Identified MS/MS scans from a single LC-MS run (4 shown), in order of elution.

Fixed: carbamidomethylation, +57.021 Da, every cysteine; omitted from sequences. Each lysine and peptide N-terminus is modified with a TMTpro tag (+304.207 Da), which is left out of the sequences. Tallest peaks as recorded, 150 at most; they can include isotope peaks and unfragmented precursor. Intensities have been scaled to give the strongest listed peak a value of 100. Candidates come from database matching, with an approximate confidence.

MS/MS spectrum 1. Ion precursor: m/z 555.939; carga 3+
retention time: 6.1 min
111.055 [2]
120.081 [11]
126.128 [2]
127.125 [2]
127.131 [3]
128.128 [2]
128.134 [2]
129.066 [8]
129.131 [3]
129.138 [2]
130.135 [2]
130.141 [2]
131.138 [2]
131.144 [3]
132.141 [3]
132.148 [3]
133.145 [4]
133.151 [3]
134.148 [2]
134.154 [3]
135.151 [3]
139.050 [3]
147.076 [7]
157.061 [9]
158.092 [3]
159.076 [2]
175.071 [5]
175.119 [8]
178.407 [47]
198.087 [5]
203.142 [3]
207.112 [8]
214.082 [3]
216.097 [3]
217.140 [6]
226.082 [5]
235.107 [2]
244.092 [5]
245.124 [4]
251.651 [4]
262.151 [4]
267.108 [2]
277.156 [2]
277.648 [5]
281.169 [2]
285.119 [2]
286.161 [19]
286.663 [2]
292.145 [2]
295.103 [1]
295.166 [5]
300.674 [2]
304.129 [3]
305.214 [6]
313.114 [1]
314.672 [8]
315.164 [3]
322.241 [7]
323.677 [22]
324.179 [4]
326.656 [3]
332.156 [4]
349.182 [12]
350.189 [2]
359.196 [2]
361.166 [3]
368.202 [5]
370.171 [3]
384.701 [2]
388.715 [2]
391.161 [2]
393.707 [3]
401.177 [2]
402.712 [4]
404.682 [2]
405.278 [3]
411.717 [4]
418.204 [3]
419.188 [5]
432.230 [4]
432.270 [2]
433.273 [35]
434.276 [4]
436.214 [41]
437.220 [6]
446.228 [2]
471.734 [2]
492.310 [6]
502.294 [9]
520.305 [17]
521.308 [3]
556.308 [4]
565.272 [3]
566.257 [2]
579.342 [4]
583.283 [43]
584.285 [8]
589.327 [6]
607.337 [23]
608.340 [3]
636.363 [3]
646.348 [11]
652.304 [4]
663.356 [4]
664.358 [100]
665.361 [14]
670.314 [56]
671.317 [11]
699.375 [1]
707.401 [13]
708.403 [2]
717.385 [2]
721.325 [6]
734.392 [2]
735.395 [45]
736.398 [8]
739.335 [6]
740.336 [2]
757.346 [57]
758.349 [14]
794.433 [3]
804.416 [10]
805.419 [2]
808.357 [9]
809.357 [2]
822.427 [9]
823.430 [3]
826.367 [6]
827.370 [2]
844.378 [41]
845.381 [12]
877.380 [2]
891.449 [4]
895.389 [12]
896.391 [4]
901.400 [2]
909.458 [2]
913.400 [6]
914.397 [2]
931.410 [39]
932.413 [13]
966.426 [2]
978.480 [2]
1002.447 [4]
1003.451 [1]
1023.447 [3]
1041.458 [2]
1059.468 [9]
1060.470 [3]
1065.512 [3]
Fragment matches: 175.119 y1; 262.151 y2; 349.182 y3; 436.214 y4; 583.283 y5; 292.145 y5++; 670.314 y6; 757.346 y7; 844.378 y8; 931.410 y9; 1002.447 y10; 1059.468 y11; 433.273 b1; 520.305 b2; 607.337 b3; 664.358 b4; 735.395 b5; 822.427 b6; 909.458 b7; 158.092 y1-NH3; 245.124 y2-NH3; 332.156 y3-NH3; 418.204 y4-H2O; 419.188 y4-NH3; 565.272 y5-H2O; 566.257 y5-NH3; 652.304 y6-H2O; 326.656 y6-H2O++; 739.335 y7-H2O; 370.171 y7-H2O++; 826.367 y8-H2O; 913.400 y9-H2O; 1041.458 y11-H2O; 502.294 b2-H2O; 589.327 b3-H2O; 646.348 b4-H2O; 717.385 b5-H2O; 804.416 b6-H2O; 891.449 b7-H2O; 978.480 b8-H2O; 1065.512 b9-H2O; 405.278 a1; 492.310 a2; 579.342 a3; 636.363 a4; 707.401 a5; 794.433 a6; 129.066 internal-GA; 147.076 internal-SS-CO; 157.061 internal-SS-H2O; 159.076 internal-AS; 175.071 internal-SS; 198.087 internal-SGA-H2O; 207.112 internal-SF-CO; 216.097 internal-SGA; 235.107 internal-SF; 120.081 immonium F; 305.214 intact tag; 126.128 tag reporter; 127.125 tag reporter; 127.131 tag reporter; 128.128 tag reporter; 128.134 tag reporter; 129.131 tag reporter; 129.138 tag reporter; 130.135 tag reporter; 130.141 tag reporter; 131.138 tag reporter; 131.144 tag reporter; 132.141 tag reporter; 132.148 tag reporter; 133.145 tag reporter; 133.151 tag reporter; 134.148 tag reporter; 134.154 tag reporter; 135.151 tag reporter; 350.189 y3 13C; 434.276 b1 13C; 437.220 y4 13C; 521.308 b2 13C; 584.285 y5 13C; 608.340 b3 13C; 665.361 b4 13C; 671.317 y6 13C; 708.403 a5 13C; 736.398 b5 13C; 740.336 y7-H2O 13C; 758.349 y7 13C; 805.419 b6-H2O 13C; 823.430 b6 13C; 827.370 y8-H2O 13C; 845.381 y8 13C; 914.397 y9-H2O 13C; 932.413 y9 13C; 1003.451 y10 13C; 1060.470 y11 13C
Potential peptides: {"QSSGASSSSFSSSR": "99%"}

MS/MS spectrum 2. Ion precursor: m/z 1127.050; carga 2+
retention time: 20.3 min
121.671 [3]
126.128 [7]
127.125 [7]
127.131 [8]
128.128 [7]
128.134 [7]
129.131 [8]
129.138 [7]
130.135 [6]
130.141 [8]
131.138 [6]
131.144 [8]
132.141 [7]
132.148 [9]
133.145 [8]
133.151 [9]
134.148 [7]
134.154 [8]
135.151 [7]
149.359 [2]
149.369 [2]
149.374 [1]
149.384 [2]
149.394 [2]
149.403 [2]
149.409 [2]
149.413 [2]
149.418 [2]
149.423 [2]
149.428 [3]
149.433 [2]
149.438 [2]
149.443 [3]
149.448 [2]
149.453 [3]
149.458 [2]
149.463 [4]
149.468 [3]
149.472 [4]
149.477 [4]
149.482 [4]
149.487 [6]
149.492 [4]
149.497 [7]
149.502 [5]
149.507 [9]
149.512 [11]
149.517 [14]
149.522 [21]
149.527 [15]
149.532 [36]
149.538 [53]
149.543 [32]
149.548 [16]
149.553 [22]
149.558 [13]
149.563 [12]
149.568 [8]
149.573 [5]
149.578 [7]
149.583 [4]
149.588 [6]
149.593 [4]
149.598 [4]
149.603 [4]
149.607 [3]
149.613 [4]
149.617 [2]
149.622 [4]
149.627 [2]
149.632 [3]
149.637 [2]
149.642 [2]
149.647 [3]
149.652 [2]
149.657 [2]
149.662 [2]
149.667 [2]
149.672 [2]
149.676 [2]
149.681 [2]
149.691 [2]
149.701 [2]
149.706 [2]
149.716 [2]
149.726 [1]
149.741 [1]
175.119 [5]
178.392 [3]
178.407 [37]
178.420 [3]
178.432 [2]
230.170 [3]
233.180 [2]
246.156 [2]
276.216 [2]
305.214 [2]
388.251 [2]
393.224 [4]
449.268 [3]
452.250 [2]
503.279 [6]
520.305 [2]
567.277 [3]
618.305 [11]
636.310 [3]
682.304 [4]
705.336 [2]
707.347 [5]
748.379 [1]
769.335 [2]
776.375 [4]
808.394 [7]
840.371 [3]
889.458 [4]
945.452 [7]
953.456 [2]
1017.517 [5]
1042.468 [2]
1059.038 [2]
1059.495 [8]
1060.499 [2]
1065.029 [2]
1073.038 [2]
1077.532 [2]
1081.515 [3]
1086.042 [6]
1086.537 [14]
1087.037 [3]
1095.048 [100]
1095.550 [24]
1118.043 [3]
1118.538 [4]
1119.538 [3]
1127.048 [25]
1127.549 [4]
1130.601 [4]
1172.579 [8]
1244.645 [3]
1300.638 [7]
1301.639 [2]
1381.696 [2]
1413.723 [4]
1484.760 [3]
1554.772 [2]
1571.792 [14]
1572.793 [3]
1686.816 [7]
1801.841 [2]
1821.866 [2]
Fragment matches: 175.119 y1; 246.156 y2; 393.224 y3; 636.310 y5; 707.347 y6; 808.394 y7; 945.452 y8; 1059.495 y9; 1172.579 y10; 1300.638 y11; 1413.723 y12; 1484.760 y13; 1571.792 y14; 1686.816 y15; 1801.841 y16; 452.250 b1; 567.277 b2; 682.304 b3; 769.335 b4; 840.371 b5; 953.456 b6; 1081.515 b7; 618.305 y5-H2O; 1042.468 y9-NH3; 1554.772 y14-NH3; 503.279 b2-CH4SO; 705.336 b4-CH4SO; 776.375 b5-CH4SO; 889.458 b6-CH4SO; 1017.517 b7-CH4SO; 1130.601 b8-CH4SO; 1244.645 b9-CH4SO; 1381.696 b10-CH4SO; 1095.048 precursor-CH4SO++; 1118.043 precursor-H2O++; 1127.048 precursor++; 305.214 intact tag; 126.128 tag reporter; 127.125 tag reporter; 127.131 tag reporter; 128.128 tag reporter; 128.134 tag reporter; 129.131 tag reporter; 129.138 tag reporter; 130.135 tag reporter; 130.141 tag reporter; 131.138 tag reporter; 131.144 tag reporter; 132.141 tag reporter; 132.148 tag reporter; 133.145 tag reporter; 133.151 tag reporter; 134.148 tag reporter; 134.154 tag reporter; 135.151 tag reporter; 1060.499 y9 13C; 1095.550 precursor-CH4SO++ 13C; 1118.538 precursor-H2O++ 13C; 1127.549 precursor++ 13C; 1301.639 y11 13C; 1572.793 y14 13C
Potential peptides: {"M(ox)DDSALQLNHTANEFAR": "99%"}

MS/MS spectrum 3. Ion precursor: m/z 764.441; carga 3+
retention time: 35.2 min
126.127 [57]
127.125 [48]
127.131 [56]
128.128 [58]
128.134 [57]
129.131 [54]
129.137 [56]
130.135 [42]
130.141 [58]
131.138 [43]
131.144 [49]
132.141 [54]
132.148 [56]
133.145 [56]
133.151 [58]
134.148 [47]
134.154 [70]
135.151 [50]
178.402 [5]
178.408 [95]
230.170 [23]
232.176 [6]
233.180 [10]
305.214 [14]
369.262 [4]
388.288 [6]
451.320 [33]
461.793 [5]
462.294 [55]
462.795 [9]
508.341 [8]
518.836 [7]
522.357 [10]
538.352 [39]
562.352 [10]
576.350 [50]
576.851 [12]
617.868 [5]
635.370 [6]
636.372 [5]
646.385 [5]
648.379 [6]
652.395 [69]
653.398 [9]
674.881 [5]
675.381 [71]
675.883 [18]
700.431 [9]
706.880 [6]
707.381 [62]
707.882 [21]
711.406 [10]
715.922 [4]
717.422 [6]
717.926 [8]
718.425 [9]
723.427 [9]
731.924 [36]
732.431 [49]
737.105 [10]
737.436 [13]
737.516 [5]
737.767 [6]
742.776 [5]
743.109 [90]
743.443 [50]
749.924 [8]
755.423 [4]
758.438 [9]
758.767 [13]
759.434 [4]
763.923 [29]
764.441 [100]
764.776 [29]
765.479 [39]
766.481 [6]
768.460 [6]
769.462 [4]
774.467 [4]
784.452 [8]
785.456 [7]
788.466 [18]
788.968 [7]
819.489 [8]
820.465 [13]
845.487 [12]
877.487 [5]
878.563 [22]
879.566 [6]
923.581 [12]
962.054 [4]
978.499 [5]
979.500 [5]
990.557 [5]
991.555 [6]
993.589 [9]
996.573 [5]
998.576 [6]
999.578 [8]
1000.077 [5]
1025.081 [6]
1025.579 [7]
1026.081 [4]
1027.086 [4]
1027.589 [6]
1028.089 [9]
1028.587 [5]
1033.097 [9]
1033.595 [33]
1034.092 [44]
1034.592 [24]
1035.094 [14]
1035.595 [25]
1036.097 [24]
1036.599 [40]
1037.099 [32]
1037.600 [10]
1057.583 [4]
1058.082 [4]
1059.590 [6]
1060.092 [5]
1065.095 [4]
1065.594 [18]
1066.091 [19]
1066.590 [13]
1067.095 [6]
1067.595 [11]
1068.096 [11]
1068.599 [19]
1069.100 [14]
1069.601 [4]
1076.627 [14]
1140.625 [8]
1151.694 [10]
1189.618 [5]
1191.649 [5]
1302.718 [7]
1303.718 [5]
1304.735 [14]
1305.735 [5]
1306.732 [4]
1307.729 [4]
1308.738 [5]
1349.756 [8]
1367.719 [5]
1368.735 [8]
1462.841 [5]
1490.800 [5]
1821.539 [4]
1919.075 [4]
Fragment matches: 451.320 y1; 538.352 y2; 652.395 y3; 878.563 y5; 993.589 y6; 1140.625 y7; 1368.735 y9; 737.516 b1; 369.262 b1++; 923.581 b3; 462.294 b3++; 518.836 b4++; 1151.694 b5; 576.350 b5++; 707.381 b7++; 820.465 b9++; 877.487 b10++; 635.370 y3-NH3; 1076.627 y7-CH4SO; 1191.649 y8-CH4SO; 1304.735 y9-CH4SO; 1490.800 y11-CH4SO; 1349.756 b7-CH4SO; 1462.841 b8-CH4SO; 743.109 precursor-CH4SO+++; 758.438 precursor-H2O+++; 764.441 precursor+++; 305.214 intact tag; 126.127 tag reporter; 127.125 tag reporter; 127.131 tag reporter; 128.128 tag reporter; 128.134 tag reporter; 129.131 tag reporter; 129.137 tag reporter; 130.135 tag reporter; 130.141 tag reporter; 131.138 tag reporter; 131.144 tag reporter; 132.141 tag reporter; 132.148 tag reporter; 133.145 tag reporter; 133.151 tag reporter; 134.148 tag reporter; 134.154 tag reporter; 135.151 tag reporter; 462.795 b3++ 13C; 576.851 b5++ 13C; 636.372 y3-NH3 13C; 653.398 y3 13C; 707.882 b7++ 13C; 743.443 precursor-CH4SO+++ 13C; 758.767 precursor-H2O+++ 13C; 764.776 precursor+++ 13C; 879.566 y5 13C; 1305.735 y9-CH4SO 13C; 1306.732 y9-CH4SO 13C2; 1307.729 y9-CH4SO 13C3
Potential peptides: {"KADLDM(ox)DLLNSK": "99%"}

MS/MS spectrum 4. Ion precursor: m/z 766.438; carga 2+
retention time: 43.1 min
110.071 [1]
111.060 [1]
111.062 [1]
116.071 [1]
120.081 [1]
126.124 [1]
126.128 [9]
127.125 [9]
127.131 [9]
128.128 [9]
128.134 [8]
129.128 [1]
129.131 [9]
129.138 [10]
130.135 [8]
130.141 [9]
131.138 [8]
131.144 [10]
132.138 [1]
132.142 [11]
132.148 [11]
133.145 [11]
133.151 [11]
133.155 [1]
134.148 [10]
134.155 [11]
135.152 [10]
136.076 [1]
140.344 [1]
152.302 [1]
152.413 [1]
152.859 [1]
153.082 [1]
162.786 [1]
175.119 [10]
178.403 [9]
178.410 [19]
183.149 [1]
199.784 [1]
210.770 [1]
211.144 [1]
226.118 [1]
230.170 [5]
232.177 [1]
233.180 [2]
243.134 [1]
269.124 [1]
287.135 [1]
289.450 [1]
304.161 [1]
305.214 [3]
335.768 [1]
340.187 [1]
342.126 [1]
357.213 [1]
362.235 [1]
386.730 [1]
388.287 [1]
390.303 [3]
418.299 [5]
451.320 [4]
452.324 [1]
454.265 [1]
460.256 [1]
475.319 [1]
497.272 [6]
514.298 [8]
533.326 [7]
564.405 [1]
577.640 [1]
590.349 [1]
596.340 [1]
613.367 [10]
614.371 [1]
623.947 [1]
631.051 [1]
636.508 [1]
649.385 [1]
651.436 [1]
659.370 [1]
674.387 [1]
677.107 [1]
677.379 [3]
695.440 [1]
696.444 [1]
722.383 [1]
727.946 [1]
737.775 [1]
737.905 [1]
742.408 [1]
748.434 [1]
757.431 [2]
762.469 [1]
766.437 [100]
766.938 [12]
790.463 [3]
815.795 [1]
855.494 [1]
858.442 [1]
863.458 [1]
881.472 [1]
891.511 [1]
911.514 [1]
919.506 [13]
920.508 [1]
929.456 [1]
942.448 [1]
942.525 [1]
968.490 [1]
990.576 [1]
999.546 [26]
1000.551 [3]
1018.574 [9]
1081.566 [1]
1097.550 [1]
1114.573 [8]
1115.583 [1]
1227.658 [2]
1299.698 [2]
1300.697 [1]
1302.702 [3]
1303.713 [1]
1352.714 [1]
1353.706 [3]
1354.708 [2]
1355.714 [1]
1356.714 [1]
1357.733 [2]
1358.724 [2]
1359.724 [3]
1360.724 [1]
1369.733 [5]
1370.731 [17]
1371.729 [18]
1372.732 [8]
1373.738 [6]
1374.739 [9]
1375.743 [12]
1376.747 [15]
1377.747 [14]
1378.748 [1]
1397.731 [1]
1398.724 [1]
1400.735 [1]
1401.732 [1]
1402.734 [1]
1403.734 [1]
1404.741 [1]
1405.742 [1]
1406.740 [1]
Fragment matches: 175.119 y1; 304.161 y2; 514.298 y4; 613.367 y5; 742.408 y6; 855.494 y7; 942.525 y8; 999.546 y9; 1114.573 y10; 418.299 b1; 533.326 b2; 590.349 b3; 677.379 b4; 790.463 b5; 919.506 b6; 1018.574 b7; 287.135 y2-NH3; 497.272 y4-NH3; 596.340 y5-NH3; 1097.550 y10-NH3; 659.370 b4-H2O; 390.303 a1; 649.385 a4; 762.469 a5; 891.511 a6; 990.576 a7; 757.431 precursor-H2O++; 766.437 precursor++; 183.149 internal-PL-CO; 211.144 internal-PL; 243.134 internal-LE; 340.187 internal-PLE; 305.214 intact tag; 126.124 tag reporter; 126.128 tag reporter; 127.125 tag reporter; 127.131 tag reporter; 128.128 tag reporter; 128.134 tag reporter; 129.128 tag reporter; 129.131 tag reporter; 129.138 tag reporter; 130.135 tag reporter; 130.141 tag reporter; 131.138 tag reporter; 131.144 tag reporter; 132.138 tag reporter; 132.142 tag reporter; 132.148 tag reporter; 133.145 tag reporter; 133.151 tag reporter; 133.155 tag reporter; 134.148 tag reporter; 134.155 tag reporter; 135.152 tag reporter; 614.371 y5 13C; 766.938 precursor++ 13C; 920.508 b6 13C; 1000.551 y9 13C; 1115.583 y10 13C
Potential peptides: {"IDGSLEVPLER": "99%"}

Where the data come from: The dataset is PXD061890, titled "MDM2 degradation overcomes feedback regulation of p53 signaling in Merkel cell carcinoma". The sample is from Homo sapiens. Cleavage enzyme: trypsin. Instrument and fragmentation method: Orbitrap Fusion Lumos, HCD.